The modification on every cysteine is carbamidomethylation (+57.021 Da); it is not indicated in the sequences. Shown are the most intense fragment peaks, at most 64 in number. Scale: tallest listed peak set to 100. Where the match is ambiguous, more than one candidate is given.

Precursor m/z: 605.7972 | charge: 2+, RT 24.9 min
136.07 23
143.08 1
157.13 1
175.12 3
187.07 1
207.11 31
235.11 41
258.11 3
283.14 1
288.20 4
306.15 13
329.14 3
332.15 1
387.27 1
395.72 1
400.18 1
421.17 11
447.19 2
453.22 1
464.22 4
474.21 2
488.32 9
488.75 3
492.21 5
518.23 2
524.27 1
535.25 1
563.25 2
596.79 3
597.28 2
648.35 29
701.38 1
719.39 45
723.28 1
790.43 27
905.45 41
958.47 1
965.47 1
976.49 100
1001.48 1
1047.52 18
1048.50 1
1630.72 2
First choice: YAADAACTVLR
Estimated confidence: 99%
Runners-up: nothing close
Error: -1.1 ppm; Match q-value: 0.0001; Precursor neutral mass: 1209.580 Da
Fragment assignments: 175.12 y1 +R | 288.20 y2 +L | 387.27 y3 +V | 488.32 y4 +T | 648.35 y5 +C | 719.39 y6 +A | 790.43 y7 +A | 395.72 y7(2+) | 905.45 y8 +D | 453.22 y8(2+) | 976.49 y9 +A | 488.75 y9(2+) | 1047.52 y10 +A | 524.27 y10(2+) | 235.11 b2 +YA | 306.15 b3 +A | 421.17 b4 +D | 492.21 b5 +A | 563.25 b6 +A | 723.28 b7 +C | 701.38 y6-H2O | 958.47 y9-H2O | 474.21 b5-H2O | 207.11 a2 | 535.25 a6 | 596.79 p-H2O(2+) | 597.28 p-NH3(2+) | 143.08 internal-AA | 187.07 internal-AD | 258.11 internal-AAD | 329.14 internal-AADA | 136.07 imm(Y)

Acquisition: The material is from Actinidia chinensis. The sample was digested using trypsin. Spectrometer: TripleTOF 6600.